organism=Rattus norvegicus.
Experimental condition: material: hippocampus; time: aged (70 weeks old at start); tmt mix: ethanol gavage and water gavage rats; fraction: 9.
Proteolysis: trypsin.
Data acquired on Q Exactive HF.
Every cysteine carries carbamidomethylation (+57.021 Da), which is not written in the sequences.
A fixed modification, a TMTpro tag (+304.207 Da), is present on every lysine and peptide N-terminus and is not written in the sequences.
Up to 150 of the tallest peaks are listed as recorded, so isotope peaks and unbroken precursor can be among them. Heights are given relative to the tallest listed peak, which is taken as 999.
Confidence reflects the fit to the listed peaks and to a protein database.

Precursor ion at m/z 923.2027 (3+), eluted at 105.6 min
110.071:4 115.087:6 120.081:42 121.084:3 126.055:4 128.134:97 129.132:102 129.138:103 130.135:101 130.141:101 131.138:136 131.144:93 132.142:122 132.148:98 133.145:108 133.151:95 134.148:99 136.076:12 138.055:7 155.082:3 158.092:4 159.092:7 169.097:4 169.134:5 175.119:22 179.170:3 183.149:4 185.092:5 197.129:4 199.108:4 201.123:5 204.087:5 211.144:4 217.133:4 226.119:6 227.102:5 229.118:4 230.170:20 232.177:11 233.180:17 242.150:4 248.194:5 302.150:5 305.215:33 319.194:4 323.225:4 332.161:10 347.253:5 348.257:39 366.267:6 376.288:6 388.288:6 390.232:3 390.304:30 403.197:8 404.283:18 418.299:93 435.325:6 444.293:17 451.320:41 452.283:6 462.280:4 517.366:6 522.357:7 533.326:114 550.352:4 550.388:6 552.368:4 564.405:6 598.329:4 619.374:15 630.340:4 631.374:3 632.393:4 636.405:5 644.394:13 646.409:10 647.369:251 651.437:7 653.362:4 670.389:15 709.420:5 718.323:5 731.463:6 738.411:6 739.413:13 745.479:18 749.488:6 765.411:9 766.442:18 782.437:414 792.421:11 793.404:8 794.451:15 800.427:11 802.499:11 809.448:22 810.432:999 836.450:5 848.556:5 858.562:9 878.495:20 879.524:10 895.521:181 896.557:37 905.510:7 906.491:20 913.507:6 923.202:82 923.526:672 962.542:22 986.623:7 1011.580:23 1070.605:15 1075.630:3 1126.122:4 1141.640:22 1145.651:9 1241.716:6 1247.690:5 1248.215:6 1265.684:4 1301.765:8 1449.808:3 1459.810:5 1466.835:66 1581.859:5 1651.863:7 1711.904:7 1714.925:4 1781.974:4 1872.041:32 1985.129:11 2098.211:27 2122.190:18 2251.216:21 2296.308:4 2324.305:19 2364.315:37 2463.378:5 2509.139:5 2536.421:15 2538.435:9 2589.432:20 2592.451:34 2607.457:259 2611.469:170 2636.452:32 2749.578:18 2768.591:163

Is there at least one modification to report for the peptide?
No, there is none to report.

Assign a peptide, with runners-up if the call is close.
VLEVLQLSDALRDDILPELGVR (0.99)

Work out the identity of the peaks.
175.119 y1
444.293 y4
670.389 y6
896.557 y8
1011.580 y9
1466.835 y13
1581.859 y14
1781.974 y16
2122.190 y19
2251.216 y20
1126.122 y20^2+
2364.315 y21
404.283 b1
517.366 b2
646.409 b3
745.479 b4
858.562 b5
986.623 b6
1301.765 b9
1872.041 b14
1985.129 b15
2098.211 b16
2324.305 b18
158.092 y1-NH3
653.362 y6-NH3
766.442 y7-NH3
879.524 y8-NH3
1265.684 y11-NH3
1449.808 y13-NH3
1651.863 y15-NH3
376.288 a1
2296.308 a18
923.202 precursor^3+
305.215 intact tag
128.134 reporter
129.132 reporter
129.138 reporter
130.135 reporter
130.141 reporter
131.138 reporter
131.144 reporter
132.142 reporter
132.148 reporter
133.145 reporter
133.151 reporter
134.148 reporter